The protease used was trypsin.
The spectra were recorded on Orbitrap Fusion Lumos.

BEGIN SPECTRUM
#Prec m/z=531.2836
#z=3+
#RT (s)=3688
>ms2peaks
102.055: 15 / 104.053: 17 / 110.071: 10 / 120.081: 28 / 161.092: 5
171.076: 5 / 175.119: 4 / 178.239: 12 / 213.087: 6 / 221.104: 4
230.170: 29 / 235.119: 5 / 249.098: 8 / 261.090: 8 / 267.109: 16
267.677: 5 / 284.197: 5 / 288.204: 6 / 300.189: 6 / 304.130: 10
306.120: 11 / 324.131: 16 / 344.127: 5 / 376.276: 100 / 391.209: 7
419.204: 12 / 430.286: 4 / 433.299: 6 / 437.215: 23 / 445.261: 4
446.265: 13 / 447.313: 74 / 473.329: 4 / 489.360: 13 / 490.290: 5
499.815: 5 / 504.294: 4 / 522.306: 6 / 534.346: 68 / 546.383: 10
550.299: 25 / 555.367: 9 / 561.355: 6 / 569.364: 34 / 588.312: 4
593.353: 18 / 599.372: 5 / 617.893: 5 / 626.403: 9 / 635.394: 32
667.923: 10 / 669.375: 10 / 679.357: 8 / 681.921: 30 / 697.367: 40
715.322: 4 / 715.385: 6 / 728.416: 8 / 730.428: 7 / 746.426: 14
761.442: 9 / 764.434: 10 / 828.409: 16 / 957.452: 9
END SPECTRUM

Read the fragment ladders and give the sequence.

A neutral mass of 1590.829 Da follows from the precursor at m/z 531.2836 with charge 3+.

y series, C-terminal residue first, counted from water plus a proton (19.018):
y1 376.276: +357.258 = K(+229.16)
y2 447.313: +71.037 = A
y3 534.346: +87.033 = S
y4 635.394: +101.048 = T
y5 764.434: +129.040 = E
Spacing between the final y ion and MH+: 827.40 = residues not identified by this step

Starting from a proton (1.007), the b series reads from the N-terminus:
b2 267.109: +266.102 = a mass that would fit E + H
b3 324.131: +57.022 = G
b4 437.215: +113.084 = L/I
b5 550.299: +113.084 = L/I
b6 697.367: +147.068 = F
b7 828.409: +131.042 = M
b8 957.452: +129.043 = E

Together the steps give [266.102 Da]GLLFMETSAK[TMT6plex], with each open stretch written as its mass. I and L are not distinguished.

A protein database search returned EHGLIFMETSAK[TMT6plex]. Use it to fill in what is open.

Gap 266.102 -> EH (266.102)
Its calculated mass is 1590.828 Da, and the precursor gives 1590.829.

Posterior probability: 0.99
Fragment ions:
a1+	102.055
immonium M	104.053
immonium H	110.071
immonium F	120.081
whole tag	230.170
b2-H2O+	249.098
internal ME	261.090
b2+	267.109
y3++	267.677
internal GLI	284.197
b3-H2O+	306.120
b3+	324.131
y1+	376.276
b4-H2O+	419.204
y2-NH3+	430.286
b4+	437.215
y2+	447.313
a5+	522.306
y3+	534.346
b5+	550.299
y4+	635.394
a6+	669.375
b6-H2O+	679.357
b6+	697.367
y5-H2O+	746.426
y5+	764.434
b7+	828.409
b8+	957.452